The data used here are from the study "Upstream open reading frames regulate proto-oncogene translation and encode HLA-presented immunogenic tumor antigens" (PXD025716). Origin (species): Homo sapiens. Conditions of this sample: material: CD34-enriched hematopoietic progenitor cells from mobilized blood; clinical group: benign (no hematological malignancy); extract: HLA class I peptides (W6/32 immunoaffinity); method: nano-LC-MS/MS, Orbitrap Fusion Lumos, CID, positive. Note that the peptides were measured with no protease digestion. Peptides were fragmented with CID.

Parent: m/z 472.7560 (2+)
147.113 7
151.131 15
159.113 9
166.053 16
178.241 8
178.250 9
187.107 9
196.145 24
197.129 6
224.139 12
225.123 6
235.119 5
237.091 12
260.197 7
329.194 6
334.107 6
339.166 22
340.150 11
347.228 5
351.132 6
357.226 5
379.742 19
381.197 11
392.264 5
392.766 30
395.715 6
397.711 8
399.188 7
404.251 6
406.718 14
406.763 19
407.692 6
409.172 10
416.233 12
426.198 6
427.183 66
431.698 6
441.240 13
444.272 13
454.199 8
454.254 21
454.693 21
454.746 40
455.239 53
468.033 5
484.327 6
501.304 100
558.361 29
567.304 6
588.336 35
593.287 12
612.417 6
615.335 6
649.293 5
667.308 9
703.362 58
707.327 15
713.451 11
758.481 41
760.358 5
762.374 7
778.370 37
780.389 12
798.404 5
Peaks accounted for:
147.113 y1
260.197 y2
347.228 y3
404.251 y4
501.304 y5
588.336 y6
703.362 y7
798.404 b8
224.139 b2-H2O
225.123 b2-NH3
339.166 b3-H2O
340.150 b3-NH3
426.198 b4-H2O
427.183 b4-NH3
667.308 b7-H2O
780.389 b8-H2O
Candidate: QLDSPGSLK, high
Precursor mass error: -0.0 ppm
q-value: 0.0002
Protein's organism: Homo sapiens
Precursor neutral mass: 943.497 Da
Residues the ladder does not order: Q1-L2
Probably co-isolated: HPMGGLNAM(+15.99) (2+), giving y1 166.053, b2 235.119, y2 237.091, y3 351.132, b6 593.287, b7 707.327, b8 778.370